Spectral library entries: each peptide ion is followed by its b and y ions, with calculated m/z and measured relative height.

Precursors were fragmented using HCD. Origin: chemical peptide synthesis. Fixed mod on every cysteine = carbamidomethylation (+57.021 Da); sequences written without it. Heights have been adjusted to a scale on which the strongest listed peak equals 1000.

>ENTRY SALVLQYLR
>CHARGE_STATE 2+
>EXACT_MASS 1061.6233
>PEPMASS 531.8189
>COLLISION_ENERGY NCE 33
       m/z  intensité attribution
   159.076        190         b2
   175.119        120         y1
   272.160        500         b3
   288.203         30         y2
   346.708         20       y5++
   371.229         80         b4
   451.266        110         y3
   579.325        250         y4
   692.409       1000         y5
   791.477        470         y6
   904.561        150         y7
END

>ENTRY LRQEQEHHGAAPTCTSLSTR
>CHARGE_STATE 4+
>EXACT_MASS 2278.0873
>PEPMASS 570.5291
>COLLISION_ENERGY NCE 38
       m/z  intensité attribution
   175.119        160         y1
   270.192         10         b2
   276.167         20         y2
   363.199        370         y3
   372.516         10      b9+++
   396.195         30     b10+++
   419.874         20     b11+++
   461.230         50       b7++
   476.283        340         y4
   485.908         20     b13+++
   527.294         60         b4
   529.760        200       b8++
   558.271        430       b9++
   563.315        470         y5
   593.789        700      b10++
   629.308       1000      b11++
   655.352         40         b5
   664.362        450         y6
   677.834         30      b12++
   728.358         50      b13++
   784.395        150         b6
   824.393        150         y7
   921.454        310         b7
   925.441         20         y8
  1058.513         10         b8
  1257.608         20        b11
END

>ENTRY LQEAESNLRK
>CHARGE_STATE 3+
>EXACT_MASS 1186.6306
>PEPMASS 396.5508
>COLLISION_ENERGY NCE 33
       m/z  intensité attribution
   147.113        250         y1
   242.150        210         b2
   265.674         30       y4++
   303.214        180         y2
   309.190        180       y5++
   371.193         20         b3
   373.711        110       y6++
   409.230        240       y7++
   416.298        250         y3
   473.751         60       y8++
   521.270         30       b9++
   530.341        330         y4
   537.781         20       y9++
   617.373       1000         y5
   746.416        550         y6
   817.453        430         y7
   946.495         70         y8
END

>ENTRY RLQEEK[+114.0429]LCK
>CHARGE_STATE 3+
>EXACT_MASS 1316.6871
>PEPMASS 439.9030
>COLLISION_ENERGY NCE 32
       m/z  intensité attribution
   147.113        350         y1
   270.192        470         b2
   307.143       1000         y2
   398.251        730         b3
   420.228        750         y3
   449.741         90       b6++
   527.294        640         b4
   656.336        430         b5
   662.365        300         y4
   791.408        120         y5
   898.474         80         b6
   920.451         60         y6
END